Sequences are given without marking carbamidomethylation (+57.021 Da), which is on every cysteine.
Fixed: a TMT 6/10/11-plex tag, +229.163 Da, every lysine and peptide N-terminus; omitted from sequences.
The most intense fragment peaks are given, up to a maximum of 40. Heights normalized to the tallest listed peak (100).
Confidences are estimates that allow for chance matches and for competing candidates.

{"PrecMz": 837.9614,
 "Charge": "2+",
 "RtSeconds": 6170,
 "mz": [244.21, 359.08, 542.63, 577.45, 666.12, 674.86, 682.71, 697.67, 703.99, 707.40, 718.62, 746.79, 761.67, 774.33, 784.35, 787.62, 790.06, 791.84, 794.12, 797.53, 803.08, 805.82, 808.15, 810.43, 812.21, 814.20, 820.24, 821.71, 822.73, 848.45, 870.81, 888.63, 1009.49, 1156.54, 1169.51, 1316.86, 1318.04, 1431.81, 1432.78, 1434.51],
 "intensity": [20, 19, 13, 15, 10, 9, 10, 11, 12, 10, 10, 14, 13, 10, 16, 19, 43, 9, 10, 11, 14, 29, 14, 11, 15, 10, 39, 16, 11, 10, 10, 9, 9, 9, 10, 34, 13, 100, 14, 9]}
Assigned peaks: 244.21 y2; 577.45 b3; 888.63 b6; 1316.86 b10; 1318.04 b10 isotope; 1431.81 b11; 1432.78 b11 isotope
Possible sequences:
1. YIAPTILTDVDPQ | very strong
Mods: only the fixed ones
Elemental formula: C74[13C]4H124N15[15N]O24
Calculated monoisotopic mass: 1673.9079 Da
Matched intensity: 31%
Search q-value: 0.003
Protein's organism: Homo sapiens
Measured neutral mass: 1673.908 Da

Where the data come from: The sample comes from Homo sapiens. Recorded for this sample: material: bronchoalveolar lavage fluid supernatant; mixed groups: active TB pretreatment and end of treatment in one TMT set; extract: albumin and IgG depleted, C18 StageTip fractionated peptides; fraction: fraction 4. The proteins underwent trypsin digestion. Spectra were recorded on Orbitrap Fusion Lumos using CID fragmentation. Fragment m/z values are accurate only to about 0.5.